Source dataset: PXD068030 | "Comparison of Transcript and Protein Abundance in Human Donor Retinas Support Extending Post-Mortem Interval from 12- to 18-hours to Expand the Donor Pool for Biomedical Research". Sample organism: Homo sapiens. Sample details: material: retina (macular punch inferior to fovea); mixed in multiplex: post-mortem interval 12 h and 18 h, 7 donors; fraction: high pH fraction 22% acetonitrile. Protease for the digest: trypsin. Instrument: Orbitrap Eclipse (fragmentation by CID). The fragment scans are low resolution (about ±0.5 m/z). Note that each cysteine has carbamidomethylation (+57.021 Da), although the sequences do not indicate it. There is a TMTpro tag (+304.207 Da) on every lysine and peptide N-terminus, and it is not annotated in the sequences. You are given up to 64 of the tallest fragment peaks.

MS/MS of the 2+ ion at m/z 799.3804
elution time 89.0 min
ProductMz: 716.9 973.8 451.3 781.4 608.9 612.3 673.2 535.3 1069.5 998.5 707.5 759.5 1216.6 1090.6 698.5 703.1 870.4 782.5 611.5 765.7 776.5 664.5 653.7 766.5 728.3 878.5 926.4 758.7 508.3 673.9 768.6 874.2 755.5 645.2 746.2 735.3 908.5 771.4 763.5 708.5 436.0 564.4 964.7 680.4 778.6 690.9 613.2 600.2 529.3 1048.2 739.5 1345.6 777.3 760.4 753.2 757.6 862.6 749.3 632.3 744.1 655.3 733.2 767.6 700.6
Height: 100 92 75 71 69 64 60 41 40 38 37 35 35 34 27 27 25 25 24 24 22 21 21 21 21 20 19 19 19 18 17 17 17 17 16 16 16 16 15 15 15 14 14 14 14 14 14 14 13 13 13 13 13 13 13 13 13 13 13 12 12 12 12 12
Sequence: EYCIQAFESF
Probability correct: 90%
Share of listed intensity explained: 12%
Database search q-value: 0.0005
Protein match: Cullin-associated NEDD8-dissociated protein 1 (CAND1, Q86VP6)
Organism: Homo sapiens
Neutral mass: 1596.746 Da
Peptide ends: one end was not made by the enzyme
Order taken from the database: E1-I4, S9-F10
Ions assigned: 529.3 (y4) | 600.2 (y5) | 728.3 (y6) | 870.4 (b4) | 998.5 (b5) | 1069.5 (b6) | 1216.6 (b7) | 1345.6 (b8)